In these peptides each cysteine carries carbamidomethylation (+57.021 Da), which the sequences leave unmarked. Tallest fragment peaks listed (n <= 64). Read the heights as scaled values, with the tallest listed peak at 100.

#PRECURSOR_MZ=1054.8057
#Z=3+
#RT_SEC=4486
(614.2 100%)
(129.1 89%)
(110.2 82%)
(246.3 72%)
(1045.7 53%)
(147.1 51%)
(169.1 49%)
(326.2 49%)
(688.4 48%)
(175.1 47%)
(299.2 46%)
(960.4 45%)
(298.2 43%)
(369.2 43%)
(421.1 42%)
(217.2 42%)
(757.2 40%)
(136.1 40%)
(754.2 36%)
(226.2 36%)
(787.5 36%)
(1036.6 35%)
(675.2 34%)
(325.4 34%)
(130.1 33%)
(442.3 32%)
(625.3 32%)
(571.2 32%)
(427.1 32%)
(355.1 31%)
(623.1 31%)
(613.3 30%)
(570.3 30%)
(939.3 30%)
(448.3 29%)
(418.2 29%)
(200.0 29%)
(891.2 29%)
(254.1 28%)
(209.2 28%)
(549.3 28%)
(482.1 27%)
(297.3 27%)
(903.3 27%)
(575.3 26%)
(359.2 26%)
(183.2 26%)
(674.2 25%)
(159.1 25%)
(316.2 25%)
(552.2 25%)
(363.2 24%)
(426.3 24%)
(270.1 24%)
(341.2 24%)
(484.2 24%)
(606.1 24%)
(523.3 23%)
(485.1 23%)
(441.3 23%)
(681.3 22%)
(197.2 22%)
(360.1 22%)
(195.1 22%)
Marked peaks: 147.1 -> y1 +K, 246.3 -> y2 +V, 418.2 -> y4 +GD, 614.2 -> y6 +PV, 903.3 -> y9 +TST, 960.4 -> y10 +G, 549.3 -> y11^2+ +H, 421.1 -> b3 +CMQ(deam), 552.2 -> b4 +M, 623.1 -> b5 +A, 754.2 -> b6 +M, 891.2 -> b7 +H, 606.1 -> b5-NH3, 110.2 -> imm(H), 136.1 -> imm(Y)
Best hit: CMQ(deam)MAMHGVDTPIDYLNSHGTSTPVGDVK (85%)
Elemental formula: C132H208N36O46S4; Precursor neutral mass: 3161.395 Da; Order not fixed by the main ion series: C1-Q3, G8-S18, T21-T23, P24-V25, G26-D27

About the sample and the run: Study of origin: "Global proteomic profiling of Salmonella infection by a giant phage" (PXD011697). The sample under study is from Salmonella phage SPN3US. The proteins were cleaved with trypsin. MS used: Orbitrap Fusion Lumos. Fragment tolerance: 0.5 m/z.